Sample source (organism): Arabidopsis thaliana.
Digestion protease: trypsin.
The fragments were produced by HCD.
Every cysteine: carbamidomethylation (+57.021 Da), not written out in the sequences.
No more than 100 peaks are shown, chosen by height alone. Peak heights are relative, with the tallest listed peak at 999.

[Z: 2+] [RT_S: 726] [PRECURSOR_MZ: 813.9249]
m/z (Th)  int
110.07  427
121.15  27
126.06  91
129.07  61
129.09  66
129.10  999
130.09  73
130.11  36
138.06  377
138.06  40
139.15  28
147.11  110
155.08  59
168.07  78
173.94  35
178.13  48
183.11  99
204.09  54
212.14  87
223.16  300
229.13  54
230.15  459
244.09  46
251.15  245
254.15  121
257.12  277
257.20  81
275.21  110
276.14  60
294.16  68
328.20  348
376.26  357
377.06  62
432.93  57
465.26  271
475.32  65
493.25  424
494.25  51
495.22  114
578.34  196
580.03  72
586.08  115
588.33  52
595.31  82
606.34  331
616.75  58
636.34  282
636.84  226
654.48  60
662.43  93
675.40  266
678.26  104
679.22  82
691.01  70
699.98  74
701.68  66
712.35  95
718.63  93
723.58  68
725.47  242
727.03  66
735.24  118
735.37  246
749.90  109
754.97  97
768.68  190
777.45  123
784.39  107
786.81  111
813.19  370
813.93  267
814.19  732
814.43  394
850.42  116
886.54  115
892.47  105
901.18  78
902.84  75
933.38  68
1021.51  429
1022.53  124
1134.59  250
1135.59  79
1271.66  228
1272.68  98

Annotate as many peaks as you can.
{"147.11": "y1", "275.21": "y2", "376.26": "y3", "475.32": "y4", "777.45": "y7", "892.47": "y8", "1021.51": "y9", "1134.59": "y10", "1271.66": "y11", "636.34": "y11(2+)", "749.90": "y14(2+)", "129.07": "b2", "257.12": "b4", "493.25": "b6", "606.34": "b7", "735.37": "b8", "850.42": "b9", "129.10": "y1-H2O", "130.09": "y1-NH3", "257.20": "y2-H2O", "588.33": "b7-H2O", "229.13": "a4", "465.26": "a6", "578.34": "a7", "813.93": "p(2+)", "294.16": "int. GVH", "495.22": "int. HIED", "110.07": "imm(H)", "130.11": "y1-H2O+i", "494.25": "b6+i", "636.84": "y11(2+)+i", "814.43": "p(2+)+i", "1135.59": "y10+i"}

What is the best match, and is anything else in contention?
GAAGVHIEDQSSVTKK
Assignment confidence: secure, 99%
Alternative assignments: nothing close

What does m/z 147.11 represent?
The ion y1 accounts for m/z 147.11: the last residue (K), charge 1+.